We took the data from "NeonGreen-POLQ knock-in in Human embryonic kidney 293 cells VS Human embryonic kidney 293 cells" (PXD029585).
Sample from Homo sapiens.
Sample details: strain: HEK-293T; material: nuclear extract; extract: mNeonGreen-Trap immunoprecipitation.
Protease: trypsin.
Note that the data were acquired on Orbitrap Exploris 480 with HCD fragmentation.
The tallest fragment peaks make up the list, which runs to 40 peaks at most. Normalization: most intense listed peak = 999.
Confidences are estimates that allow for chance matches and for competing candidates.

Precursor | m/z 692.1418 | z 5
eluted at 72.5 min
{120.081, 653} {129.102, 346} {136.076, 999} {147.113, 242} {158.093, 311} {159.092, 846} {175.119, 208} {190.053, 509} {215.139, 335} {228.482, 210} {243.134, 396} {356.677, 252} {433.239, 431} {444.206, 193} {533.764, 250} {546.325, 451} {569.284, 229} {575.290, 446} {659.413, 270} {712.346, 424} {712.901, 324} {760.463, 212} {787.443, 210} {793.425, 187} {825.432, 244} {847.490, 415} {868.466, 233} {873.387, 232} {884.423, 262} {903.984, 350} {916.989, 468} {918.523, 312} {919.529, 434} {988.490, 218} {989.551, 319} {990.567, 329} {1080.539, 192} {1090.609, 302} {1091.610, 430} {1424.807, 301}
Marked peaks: imm Y = 136.076; a2+ = 158.093; imm W = 159.092; y1+ = 175.119; y7++ = 356.677; y6+ = 575.290; y7+ = 712.346; y13++ = 712.901; y8+ = 825.432; y16++ = 868.466; b8+ = 873.387; y17++ = 903.984; y9+ = 988.490; y13+ = 1424.807
Best match: NAQGKDQMWYEDALASSHPIILYLHGNAGTR
Certainty: very likely
Other contenders: n/a
Mass error: +1.3 ppm
Cleavages seen: 9 of 30
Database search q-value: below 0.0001
From protein: Lysophosphatidylserine lipase ABHD12 (ABHD12, Q8N2K0)
Stretches of unproven order: N1-M8, W9-L14, S16-H18, P19-L22, G26-T30
Likely also present: LENSPVENVTAASTLLSQAK/3 at m/z 691.37, with y1+ = 147.113; b2+ = 243.134; y4+ = 433.239; b4+ = 444.206; y5+ = 546.325; y8+ = 847.490; y9+ = 918.523; y11+ = 1090.609